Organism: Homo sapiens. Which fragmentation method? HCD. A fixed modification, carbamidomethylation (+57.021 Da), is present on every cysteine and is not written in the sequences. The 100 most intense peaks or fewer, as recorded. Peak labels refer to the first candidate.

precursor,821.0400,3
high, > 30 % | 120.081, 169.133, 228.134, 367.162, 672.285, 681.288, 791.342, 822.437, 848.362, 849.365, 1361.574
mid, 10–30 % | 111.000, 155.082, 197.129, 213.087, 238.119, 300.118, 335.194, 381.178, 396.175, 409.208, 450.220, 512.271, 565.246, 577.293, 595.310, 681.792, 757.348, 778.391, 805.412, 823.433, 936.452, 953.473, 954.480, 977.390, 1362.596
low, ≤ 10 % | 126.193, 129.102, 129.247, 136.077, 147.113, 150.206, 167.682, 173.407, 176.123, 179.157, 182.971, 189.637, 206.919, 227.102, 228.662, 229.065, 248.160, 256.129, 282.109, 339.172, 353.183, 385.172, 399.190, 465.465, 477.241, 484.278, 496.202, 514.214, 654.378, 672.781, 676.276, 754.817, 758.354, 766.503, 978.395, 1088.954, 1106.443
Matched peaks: imm. F 120.08; y1-H2O 129.10; y1 147.11; int(PG) 155.08; a2 169.13; b2 197.13; int(PD) 213.09; int(PE) 227.10; int(LN) 228.13; int(PGT-H2O) 238.12; y2 248.16; int(PGT) 256.13; int(PDS-H2O) 282.11; int(PDS) 300.12; y3 335.19; int(PGTE) 385.17; y7++ 396.18; int(VPDS) 399.19; b4 409.21; y4 450.22; int(PDSVL) 512.27; int(PGTEE) 514.21; y5 565.25; b6-H2O 577.29; b6 595.31; y13-H2O++ 672.29; y13-H2O++ 13C 672.78; y6-H2O 676.28; y13++ 681.29; y13++ 13C 681.79; y14++ 754.82; y7 791.34; b8-NH3 805.41; y8 848.36; y8 13C 849.37; b9-NH3 936.45; b9 953.47; b9 13C 954.48; y10 1106.44; y13 1361.57
Putative peptide: PVPDSVLNMFPGTEEGPEDDSTK [confident]
Mods: none; Calculated mass: 2460.1003 Da; Cleavages seen: 13 of 22; From protein: U6 snRNA phosphodiesterase 1 (USB1, Q9BQ65); Residues: 44-66; Taxon: Homo sapiens; Observed mass: 2460.098 Da